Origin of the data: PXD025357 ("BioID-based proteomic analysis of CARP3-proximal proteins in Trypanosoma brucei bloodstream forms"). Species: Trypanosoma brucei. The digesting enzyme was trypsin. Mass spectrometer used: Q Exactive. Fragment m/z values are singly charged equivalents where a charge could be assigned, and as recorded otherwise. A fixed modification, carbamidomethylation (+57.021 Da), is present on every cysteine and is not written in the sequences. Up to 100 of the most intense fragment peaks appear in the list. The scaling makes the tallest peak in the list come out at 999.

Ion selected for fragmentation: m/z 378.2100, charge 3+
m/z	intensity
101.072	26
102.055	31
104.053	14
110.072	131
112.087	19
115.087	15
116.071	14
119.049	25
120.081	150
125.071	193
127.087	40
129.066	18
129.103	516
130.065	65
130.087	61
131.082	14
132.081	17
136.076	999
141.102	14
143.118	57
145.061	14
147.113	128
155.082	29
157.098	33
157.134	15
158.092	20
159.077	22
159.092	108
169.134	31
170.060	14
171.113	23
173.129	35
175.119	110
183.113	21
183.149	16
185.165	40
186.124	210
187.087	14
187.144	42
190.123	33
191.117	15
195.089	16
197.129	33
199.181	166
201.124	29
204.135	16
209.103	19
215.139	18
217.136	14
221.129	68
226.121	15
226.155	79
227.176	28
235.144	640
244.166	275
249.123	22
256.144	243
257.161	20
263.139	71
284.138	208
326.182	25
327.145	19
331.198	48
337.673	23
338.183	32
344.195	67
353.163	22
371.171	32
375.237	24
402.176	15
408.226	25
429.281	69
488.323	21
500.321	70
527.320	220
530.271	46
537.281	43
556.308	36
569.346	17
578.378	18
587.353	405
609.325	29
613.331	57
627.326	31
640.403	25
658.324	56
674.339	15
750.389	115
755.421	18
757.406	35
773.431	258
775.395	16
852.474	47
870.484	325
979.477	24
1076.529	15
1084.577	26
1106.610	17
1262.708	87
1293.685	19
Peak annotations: y1 +K 147.113; y2 +P 244.166; y4 +GK 429.281; y5 +A 500.321; y6 +S 587.353; y7 +W 773.431; y8 +P 870.484; b2 +YV 263.139; y1-H2O 129.103; y1-NH3 130.087; y2-H2O 226.155; y6-H2O 569.346; y7-H2O 755.421; y8-H2O 852.474; a2 235.144; internal-AG-CO 101.072; internal-AG 129.066; internal-SA-CO 131.082; internal-SA 159.077; internal-VP-CO 169.134; internal-GK 186.124; internal-VP 197.129; internal-PW-CO 256.144; internal-AGK 257.161; internal-PW 284.138; internal-SAGK 344.195; internal-PWS-H2O 353.163; internal-PWS 371.171; internal-WSAG 402.176; internal-PWSAGK 627.326; imm(Y) 136.076; imm(W) 159.092
Top hit: YVPWSAGKPK
Probability correct: 0.99
Modifications: none; Molecular formula: C55H81N13O13; Theoretical neutral mass: 1131.6077 Da; Bonds covered: 7 of 9; From protein: Protein RER1 (Tb07.22O10.590, Q57XM3); Organism: Trypanosoma brucei; Measured neutral mass: 1131.608 Da; Order not shown by the fragments: Y1-V2, G7-K8